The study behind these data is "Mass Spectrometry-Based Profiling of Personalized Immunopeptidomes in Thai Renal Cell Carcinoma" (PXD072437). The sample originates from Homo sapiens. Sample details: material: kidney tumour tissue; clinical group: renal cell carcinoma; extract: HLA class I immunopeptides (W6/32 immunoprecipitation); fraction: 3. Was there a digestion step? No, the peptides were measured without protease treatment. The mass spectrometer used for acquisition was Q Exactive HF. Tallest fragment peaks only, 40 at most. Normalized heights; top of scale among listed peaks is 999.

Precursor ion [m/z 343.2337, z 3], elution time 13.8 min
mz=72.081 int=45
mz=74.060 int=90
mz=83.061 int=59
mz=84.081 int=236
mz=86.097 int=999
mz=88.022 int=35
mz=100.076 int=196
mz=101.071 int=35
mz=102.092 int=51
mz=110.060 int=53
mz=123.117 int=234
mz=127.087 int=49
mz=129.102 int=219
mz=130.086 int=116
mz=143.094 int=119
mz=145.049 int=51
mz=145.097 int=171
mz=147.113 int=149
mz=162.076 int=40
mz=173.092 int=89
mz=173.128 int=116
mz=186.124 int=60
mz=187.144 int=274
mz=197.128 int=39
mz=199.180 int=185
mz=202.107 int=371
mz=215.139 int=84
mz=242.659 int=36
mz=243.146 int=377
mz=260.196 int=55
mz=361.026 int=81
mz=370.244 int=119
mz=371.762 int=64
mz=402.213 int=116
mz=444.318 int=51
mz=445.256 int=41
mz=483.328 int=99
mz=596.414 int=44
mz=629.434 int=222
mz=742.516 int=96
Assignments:
y1+	147.113
y1++	74.060
y2+	260.196
y3++	187.144
y4+	444.318
y6+	629.434
y7+	742.516
y7++	371.762
b2+	173.092
y1-H2O+	129.102
y1-NH3+	130.086
a2+	145.097
internal GK	186.124
internal TL-H2O	197.128
internal TL	215.139
internal IGKA	370.244
imm K-NH3	84.081
imm L/I	86.097
Best match: ATLIGKAIIK (very strong)
Mods: none | Calculated mass: 1026.6801 Da | Error: -0.8 ppm | Protein: Vacuole membrane protein 1 (VMP1, Q96GC9) | Residues: 291-300 | Taxon: Homo sapiens